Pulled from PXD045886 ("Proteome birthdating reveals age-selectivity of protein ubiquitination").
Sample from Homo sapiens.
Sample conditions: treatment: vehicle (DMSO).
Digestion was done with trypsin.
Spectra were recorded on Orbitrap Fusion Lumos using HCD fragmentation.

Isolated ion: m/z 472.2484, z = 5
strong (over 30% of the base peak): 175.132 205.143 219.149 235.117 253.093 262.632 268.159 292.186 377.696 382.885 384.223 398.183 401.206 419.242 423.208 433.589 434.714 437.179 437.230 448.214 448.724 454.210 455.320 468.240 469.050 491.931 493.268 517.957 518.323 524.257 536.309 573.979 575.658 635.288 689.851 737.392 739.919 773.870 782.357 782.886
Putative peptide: TGHGGPQFVADHPFLFLIMHK[+8.0142]
Certainty: 60%
Alternative assignments: none
Observed mass: 2356.206 Da
Annotation: y2 (292.186) | y4 (536.309) | b7 (635.288) | b8 (782.357)